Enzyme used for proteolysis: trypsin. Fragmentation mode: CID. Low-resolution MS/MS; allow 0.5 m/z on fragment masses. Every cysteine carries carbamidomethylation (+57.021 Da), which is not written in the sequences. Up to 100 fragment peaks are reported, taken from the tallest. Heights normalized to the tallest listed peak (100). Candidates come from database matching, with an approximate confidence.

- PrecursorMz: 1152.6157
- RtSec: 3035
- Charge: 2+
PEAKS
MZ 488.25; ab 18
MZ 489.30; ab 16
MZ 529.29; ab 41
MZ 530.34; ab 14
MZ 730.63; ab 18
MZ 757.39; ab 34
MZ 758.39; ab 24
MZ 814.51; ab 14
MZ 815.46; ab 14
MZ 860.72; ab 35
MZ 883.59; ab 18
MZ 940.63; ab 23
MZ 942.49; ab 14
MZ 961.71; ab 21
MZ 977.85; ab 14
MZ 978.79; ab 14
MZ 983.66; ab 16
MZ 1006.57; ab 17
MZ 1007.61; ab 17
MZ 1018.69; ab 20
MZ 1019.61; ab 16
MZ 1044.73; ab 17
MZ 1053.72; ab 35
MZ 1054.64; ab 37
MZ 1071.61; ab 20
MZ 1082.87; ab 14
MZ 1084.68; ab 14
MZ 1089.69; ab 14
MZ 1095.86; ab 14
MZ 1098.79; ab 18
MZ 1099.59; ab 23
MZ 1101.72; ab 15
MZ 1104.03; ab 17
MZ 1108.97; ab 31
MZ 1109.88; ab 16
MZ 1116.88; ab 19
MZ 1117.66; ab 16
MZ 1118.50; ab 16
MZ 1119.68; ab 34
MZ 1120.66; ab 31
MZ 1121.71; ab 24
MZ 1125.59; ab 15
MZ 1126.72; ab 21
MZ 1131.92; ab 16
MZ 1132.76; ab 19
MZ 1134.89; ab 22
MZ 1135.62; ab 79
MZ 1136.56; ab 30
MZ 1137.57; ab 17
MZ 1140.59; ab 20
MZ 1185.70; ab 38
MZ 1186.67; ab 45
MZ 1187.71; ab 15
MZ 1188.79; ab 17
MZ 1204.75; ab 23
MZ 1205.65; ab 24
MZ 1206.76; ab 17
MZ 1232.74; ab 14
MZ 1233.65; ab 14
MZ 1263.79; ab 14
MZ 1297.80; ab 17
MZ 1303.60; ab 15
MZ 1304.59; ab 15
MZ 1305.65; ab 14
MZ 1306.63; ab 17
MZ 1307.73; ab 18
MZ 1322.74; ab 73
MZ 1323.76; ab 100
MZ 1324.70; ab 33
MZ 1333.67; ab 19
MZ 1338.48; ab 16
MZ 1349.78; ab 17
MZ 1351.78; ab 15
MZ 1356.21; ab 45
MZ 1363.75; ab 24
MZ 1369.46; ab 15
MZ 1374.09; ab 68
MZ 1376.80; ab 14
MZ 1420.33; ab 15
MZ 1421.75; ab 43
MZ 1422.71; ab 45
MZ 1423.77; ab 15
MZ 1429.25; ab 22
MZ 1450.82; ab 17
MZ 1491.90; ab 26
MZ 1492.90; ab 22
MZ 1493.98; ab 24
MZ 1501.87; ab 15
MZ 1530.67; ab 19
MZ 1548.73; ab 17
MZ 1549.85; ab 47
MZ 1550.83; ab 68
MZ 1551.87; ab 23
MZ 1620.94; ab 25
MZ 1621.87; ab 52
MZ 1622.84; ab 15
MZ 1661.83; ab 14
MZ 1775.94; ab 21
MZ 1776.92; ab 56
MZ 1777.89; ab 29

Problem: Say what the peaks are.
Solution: 529.29 y5, 530.34 y5 M+1, 757.39 y7, 814.51 y8, 860.72 y17 2+, 883.59 b10, 942.49 y9, 961.71 y19 2+, 1053.72 y21 2+, 1071.61 y10, 1101.72 b12-H2O, 1119.68 b12, 1185.70 y11, 1233.65 b13, 1322.74 y12, 1421.75 y13, 1422.71 y13 M+1, 1549.85 y15, 1620.94 y16, 1775.94 b18

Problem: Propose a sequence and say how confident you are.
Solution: {"VVAISDVAGAVHNEQGLDIGALR": 0.99}

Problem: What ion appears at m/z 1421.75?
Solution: m/z 1421.75 represents y13, namely the last 13 residues (VHNEQGLDIGALR), charge 1+.

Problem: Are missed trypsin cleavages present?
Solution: No, none.

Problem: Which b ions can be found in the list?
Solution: b10, b12, b13 and b18.